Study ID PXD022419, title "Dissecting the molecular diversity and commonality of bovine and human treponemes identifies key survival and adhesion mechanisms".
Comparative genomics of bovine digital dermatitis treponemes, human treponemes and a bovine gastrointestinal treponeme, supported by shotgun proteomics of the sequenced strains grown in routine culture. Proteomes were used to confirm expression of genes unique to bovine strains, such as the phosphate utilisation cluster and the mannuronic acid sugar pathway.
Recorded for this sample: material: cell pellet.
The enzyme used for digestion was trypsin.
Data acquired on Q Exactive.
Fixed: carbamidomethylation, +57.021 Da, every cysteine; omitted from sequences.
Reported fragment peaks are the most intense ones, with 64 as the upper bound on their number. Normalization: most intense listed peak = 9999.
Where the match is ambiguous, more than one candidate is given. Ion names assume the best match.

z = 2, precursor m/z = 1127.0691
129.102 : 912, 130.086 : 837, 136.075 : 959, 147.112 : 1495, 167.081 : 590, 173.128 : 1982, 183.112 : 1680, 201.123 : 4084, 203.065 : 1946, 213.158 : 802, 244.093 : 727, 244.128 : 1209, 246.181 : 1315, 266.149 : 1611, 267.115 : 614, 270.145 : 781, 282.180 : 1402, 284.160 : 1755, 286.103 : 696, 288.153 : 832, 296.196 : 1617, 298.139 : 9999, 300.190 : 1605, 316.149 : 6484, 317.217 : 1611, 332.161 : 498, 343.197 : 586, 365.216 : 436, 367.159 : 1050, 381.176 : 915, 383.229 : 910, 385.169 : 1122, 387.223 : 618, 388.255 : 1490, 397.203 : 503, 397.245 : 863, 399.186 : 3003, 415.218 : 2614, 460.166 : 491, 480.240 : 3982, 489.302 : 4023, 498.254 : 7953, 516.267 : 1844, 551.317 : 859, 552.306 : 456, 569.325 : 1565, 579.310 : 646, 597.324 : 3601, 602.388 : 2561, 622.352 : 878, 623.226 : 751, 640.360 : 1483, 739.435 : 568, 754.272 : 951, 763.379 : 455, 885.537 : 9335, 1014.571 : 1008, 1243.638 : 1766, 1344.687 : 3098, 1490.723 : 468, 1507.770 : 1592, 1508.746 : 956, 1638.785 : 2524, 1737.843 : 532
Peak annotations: 147.112 is y1 | 246.181 is y2 | 317.217 is y3 | 388.255 is y4 | 489.302 is y5 | 602.388 is y6 | 885.537 is y9 | 1014.571 is y10 | 1243.638 is y12 | 1344.687 is y13 | 1507.770 is y14 | 1638.785 is y15 | 203.065 is b2 | 316.149 is b3 | 415.218 is b4 | 516.267 is b5 | 129.102 is y1-H2O | 130.086 is y1-NH3 | 300.190 is y3-NH3 | 1490.723 is y14-NH3 | 298.139 is b3-H2O | 397.203 is b4-H2O | 498.254 is b5-H2O | 597.324 is b6-H2O | 288.153 is a3 | 387.223 is a4 | 173.128 is int. SL-CO | 183.112 is int. SL-H2O | 201.123 is int. SL | 213.158 is int. LV | 244.093 is int. NE | 244.128 is int. TAA | 266.149 is int. PSV-H2O | 284.160 is int. PSV | 332.161 is int. TVM | 343.197 is int. TAAV | 397.245 is int. PSVI | 460.166 is int. TDNE | 569.325 is int. PSVITA | 136.075 is Y immonium
Ranked matches: {"DSLVTVMYTDNEPSVITAAVK": "99%"}
Molecular formula: C98H161N23O35S | Monoisotopic mass: 2252.1246 Da | Intensity explained: 78% | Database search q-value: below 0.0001 | Precursor neutral mass: 2252.124 Da